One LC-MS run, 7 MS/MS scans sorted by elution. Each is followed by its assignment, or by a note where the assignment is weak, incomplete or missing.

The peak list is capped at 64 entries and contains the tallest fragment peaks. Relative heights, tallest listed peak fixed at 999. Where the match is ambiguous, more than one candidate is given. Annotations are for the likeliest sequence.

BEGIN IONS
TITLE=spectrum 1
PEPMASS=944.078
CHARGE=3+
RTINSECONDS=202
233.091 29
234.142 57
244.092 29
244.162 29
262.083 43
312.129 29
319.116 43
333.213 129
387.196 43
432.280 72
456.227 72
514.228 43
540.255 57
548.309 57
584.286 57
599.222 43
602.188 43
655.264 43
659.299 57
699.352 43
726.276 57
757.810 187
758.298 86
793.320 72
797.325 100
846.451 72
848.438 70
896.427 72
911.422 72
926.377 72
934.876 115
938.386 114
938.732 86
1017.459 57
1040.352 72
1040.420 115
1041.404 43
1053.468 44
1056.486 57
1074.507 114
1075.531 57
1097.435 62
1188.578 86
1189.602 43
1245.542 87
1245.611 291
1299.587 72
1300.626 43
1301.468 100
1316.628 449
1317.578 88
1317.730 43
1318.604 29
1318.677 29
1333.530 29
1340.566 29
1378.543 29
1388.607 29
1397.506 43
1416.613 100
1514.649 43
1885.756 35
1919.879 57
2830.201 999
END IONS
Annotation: 1316.628 is y13 | 1245.611 is y12 | 757.810 is b14^2 | 333.213 is y3 | 1040.420 is b9 | 934.876 is b18-17^2 | 938.386 is p-17^3 | 797.325 is b7 | 1301.468 is b12 | 1416.613 is b14-98 | 1188.578 is y11 | 911.422 is p-98^3 | 432.280 is y4 | 456.227 is b4-98 | 793.320 is b15^2 | 1299.587 is y13-17 | 848.438 is y8 | 1097.435 is b10 | 234.142 is y2 | 726.276 is b6 | 1017.459 is y20^2 | 1056.486 is b11-98 | 1919.879 is y19 | 699.352 is b7-98 | 1397.506 is b13-18 | 319.116 is b5-18^2 | 387.196 is b3 | 1885.756 is b18 | 244.092 is int NE | 1333.530 is b26-18^2
Rank 1: RETS[+79.9663]TAANEGGM[+15.9949]NVAGNEPSVDDVVSK
Confidence: likely
Also possible: RETST[+79.9663]AANEGGM[+15.9949]NVAGNEPSVDDVVSK, unlikely; RET[+79.9663]STAANEGGM[+15.9949]NVAGNEPSVDDVVSK, unlikely
Too few site-determining ions to place the modification firmly.

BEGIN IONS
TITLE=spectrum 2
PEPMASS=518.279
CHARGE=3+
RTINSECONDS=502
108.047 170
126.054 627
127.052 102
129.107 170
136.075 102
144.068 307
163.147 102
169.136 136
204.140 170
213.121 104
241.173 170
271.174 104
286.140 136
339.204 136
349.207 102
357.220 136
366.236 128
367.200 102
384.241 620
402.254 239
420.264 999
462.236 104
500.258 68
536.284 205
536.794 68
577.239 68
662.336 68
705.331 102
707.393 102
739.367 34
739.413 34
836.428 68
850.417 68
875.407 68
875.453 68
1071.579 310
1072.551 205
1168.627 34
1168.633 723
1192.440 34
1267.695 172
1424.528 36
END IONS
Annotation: 1071.579 is y10 | 536.284 is y10^2 | 1267.695 is y12 | 286.140 is b3 | 367.200 is b4-18 | 705.331 is y6 | 577.239 is y5 | 875.453 is y8 | 739.413 is y14-18^2 | 1168.627 is y11
Rank 1: GDIVPPVGLKDEEGK
Confidence: probable
Also possible: n/a

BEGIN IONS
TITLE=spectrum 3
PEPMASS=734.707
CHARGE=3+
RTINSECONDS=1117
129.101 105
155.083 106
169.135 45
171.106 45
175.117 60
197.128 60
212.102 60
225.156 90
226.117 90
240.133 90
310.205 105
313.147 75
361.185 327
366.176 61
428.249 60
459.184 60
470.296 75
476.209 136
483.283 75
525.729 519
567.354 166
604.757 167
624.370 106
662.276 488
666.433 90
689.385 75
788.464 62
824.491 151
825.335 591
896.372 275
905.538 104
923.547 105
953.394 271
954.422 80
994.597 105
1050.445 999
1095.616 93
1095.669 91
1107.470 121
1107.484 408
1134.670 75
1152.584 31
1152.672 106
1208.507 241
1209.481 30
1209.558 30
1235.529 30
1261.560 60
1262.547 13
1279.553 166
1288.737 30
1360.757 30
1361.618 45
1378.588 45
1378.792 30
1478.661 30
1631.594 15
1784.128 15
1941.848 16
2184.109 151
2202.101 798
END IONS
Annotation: 1050.445 is y10 | 2202.101 is p | 825.335 is y7 | 525.729 is y10^2 | 662.276 is y6 | 361.185 is y3 | 896.372 is y8 | 953.394 is y9 | 1208.507 is y12 | 604.757 is y12^2 | 567.354 is b5 | 1279.553 is y13 | 824.491 is b8 | 476.209 is y4 | 1107.470 is y11 | 624.370 is b6 | 155.083 is int GP | 1152.672 is b12 | 923.547 is b9 | 994.597 is b10 | 905.538 is b9-18 | 226.117 is int PGA | 240.133 is b2-18 | 689.385 is b15^2 | 1134.670 is b12-18 | 175.117 is y1 | 197.128 is int PV | 212.102 is int GPG | 459.184 is y4-17 | 1261.560 is y13-18 | 169.135 is int PV-28 | 1361.618 is y14-17 | 1288.737 is b14-18 | 1360.757 is b15-17 | 1262.547 is y13-17
Rank 1: EKPVIGTVVATGPGAYGEDGER
Confidence: confident
Also possible: n/a

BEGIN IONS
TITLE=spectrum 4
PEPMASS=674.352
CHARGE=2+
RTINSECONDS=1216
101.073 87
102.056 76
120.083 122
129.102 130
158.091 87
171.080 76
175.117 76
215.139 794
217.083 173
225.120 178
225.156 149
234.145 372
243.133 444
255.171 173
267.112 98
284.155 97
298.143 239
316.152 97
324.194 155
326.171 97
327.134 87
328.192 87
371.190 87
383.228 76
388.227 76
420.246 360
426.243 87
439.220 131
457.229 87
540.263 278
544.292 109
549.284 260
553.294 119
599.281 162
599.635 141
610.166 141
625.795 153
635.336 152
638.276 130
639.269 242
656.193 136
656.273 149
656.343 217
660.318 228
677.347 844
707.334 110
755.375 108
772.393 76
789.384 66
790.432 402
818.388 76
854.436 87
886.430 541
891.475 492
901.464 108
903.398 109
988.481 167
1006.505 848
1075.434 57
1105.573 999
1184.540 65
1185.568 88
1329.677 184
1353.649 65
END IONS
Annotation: 1105.573 is y10 | 1006.505 is y9 | 677.347 is y6 | 215.139 is a2 | 891.475 is y8 | 243.133 is b2 | 790.432 is y7 | 234.145 is y2 | 420.246 is y4 | 540.263 is b5-18 | 549.284 is y5 | 660.318 is y6-17 | 217.083 is int DT | 324.194 is b3-18 | 439.220 is b4-18 | 129.102 is y1-18 | 553.294 is y10^2 | 316.152 is int VDT | 371.190 is int IQE | 457.229 is b4 | 102.056 is a1
Rank 1: EIVDTIQESVSK
Confidence: confident
Also possible: n/a

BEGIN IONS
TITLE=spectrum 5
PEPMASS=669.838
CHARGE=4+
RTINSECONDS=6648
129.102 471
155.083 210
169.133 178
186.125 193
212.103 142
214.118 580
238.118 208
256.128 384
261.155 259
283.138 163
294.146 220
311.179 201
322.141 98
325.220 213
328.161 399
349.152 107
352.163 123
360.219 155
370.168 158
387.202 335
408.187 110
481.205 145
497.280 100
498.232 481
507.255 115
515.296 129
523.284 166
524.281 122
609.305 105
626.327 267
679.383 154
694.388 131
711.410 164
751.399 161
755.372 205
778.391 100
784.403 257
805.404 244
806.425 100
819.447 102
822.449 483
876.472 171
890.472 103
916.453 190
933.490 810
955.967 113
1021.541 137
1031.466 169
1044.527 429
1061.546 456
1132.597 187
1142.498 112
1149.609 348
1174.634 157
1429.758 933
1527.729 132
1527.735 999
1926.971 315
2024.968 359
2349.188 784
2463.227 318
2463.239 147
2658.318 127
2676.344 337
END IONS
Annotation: 1429.758 is y15-98 | 933.490 is y10-98 | 2349.188 is y23 | 214.118 is b3 | 498.232 is int PGTNQ | 129.102 is y1-18 | 1061.546 is y11-98 | 328.161 is b4 | 256.128 is int PGT | 2024.968 is y20 | 1149.609 is b12 | 2463.227 is y24 | 1926.971 is y20-98 | 261.155 is y3 | 325.220 is int PVK | 155.083 is int PG | 238.118 is int PGT-18 | 755.372 is y15-18^2 | 186.125 is a3 | 876.472 is y9-98 | 1031.466 is y10 | 523.284 is y5 | 283.138 is int QPG | 1174.634 is y12-98 | 360.219 is y4 | 679.383 is y6 | 212.103 is int NP | 1021.541 is b11 | 1527.729 is y15 | 524.281 is b6 | 507.255 is b6-17 | 1142.498 is y11-17 | 408.187 is b5-17 | 890.472 is b10-17 | 819.447 is y8-98
Rank 1: GGVNPVKPGTNQPGTLQGGGT[+79.9663]RYVGGK
Confidence: confident
Also possible: n/a

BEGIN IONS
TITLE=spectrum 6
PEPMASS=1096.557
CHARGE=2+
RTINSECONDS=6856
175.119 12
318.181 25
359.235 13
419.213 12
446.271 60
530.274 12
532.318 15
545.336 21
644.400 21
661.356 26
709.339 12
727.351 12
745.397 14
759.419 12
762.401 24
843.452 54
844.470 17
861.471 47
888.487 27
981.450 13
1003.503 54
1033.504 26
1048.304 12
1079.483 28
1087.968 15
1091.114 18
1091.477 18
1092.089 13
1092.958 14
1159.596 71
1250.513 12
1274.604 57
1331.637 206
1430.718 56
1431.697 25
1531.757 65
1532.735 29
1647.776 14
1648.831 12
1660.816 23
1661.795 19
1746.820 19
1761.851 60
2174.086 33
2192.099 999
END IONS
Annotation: 2192.099 is p | 1331.637 is y13 | 1159.596 is y11 | 1531.757 is y15 | 446.271 is y4 | 1761.851 is y17 | 1274.604 is y12 | 1430.718 is y14 | 843.452 is b8-18 | 1003.503 is y9 | 861.471 is b8 | 888.487 is y8 | 661.356 is b6 | 1033.504 is b10 | 318.181 is b3 | 762.401 is b7 | 1660.816 is y16 | 644.400 is y6 | 545.336 is y5 | 1746.820 is b17 | 532.318 is b5 | 1647.776 is b16 | 359.235 is y3 | 175.119 is y1
Rank 1: FGIITETVGDGVDEDVVSAIR
Confidence: confident
Also possible: n/a

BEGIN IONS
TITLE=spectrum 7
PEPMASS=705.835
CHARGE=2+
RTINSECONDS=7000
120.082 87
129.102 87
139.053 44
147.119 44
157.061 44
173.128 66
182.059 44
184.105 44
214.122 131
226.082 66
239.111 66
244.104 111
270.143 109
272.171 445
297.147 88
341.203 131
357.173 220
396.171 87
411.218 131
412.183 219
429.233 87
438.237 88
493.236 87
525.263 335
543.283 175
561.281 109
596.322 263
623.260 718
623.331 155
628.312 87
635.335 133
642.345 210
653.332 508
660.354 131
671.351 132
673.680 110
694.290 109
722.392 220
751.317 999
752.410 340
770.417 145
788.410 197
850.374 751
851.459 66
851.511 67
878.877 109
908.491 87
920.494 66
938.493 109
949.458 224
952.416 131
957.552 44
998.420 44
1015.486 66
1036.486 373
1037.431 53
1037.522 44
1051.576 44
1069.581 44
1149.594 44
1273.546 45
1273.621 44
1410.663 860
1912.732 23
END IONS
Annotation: 751.317 is y7 | 1410.663 is p | 850.374 is y8 | 623.260 is y5 | 653.332 is y7-98 | 272.171 is y2 | 1036.486 is y10 | 752.410 is y8-98 | 596.322 is y6-98 | 949.458 is y9 | 357.173 is b4-18 | 642.345 is b7-18 | 788.410 is b9 | 543.283 is b6-18 | 770.417 is b9-18 | 660.354 is b7 | 561.281 is b6 | 694.290 is y6 | 938.493 is y10-98 | 851.459 is y9-98 | 157.061 is b2-18 | 1051.576 is y11-98
Rank 1: SSSLSVVGAPSS[+79.9663]PR
Confidence: probable
Also possible: SSSLSVVGAPS[+79.9663]SPR, unlikely
Too few site-determining ions to place the modification firmly.

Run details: Conditions of this sample: organism: Physcomitrella patens. Proteins were digested with trypsin. Spectra were acquired on TripleTOF 5600.